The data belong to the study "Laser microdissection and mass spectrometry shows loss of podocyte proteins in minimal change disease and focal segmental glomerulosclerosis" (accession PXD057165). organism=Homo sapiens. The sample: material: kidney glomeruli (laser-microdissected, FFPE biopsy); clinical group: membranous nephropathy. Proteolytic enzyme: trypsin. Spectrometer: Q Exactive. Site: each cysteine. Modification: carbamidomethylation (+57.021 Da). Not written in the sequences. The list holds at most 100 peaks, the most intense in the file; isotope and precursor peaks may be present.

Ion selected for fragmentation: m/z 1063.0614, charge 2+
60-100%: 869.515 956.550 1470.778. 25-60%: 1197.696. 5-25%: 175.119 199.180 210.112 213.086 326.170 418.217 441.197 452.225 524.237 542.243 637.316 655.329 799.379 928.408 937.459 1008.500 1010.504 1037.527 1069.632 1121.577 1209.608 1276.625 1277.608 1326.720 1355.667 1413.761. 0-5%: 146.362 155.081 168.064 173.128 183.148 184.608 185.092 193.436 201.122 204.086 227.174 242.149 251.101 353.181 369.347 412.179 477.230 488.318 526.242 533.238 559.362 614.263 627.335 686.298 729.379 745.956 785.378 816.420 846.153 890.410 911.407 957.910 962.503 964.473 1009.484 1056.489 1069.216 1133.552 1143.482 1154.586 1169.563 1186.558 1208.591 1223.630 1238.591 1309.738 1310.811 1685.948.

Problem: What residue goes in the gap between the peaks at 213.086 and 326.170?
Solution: Measured gap 113.084 versus residue mass 113.084: a match to leucine or isoleucine (L/I).

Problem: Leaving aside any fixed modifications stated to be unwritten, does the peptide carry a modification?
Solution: No reportable modification.

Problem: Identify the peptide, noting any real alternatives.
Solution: DPLDTLGSEGALSPGGVASLLR
Confidence: firm, 99%

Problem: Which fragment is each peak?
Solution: 175.119 [y1], 488.318 [y4], 869.515 [y9], 956.550 [y10], 1069.632 [y11], 1197.696 [y13], 1326.720 [y14], 1413.761 [y15], 1470.778 [y16], 213.086 [b2], 326.170 [b3], 441.197 [b4], 542.243 [b5], 655.329 [b6], 799.379 [b8], 1056.489 [b11], 1169.563 [b12], 524.237 [b5-H2O], 637.316 [b6-H2O], 1238.591 [b13-H2O], 185.092 [a2], 627.335 [a6], 155.081 [PG internal], 173.128 [LS-CO internal], 199.180 [LL-CO internal], 201.122 [LS internal], 227.174 [LL internal], 242.149 [GAL internal]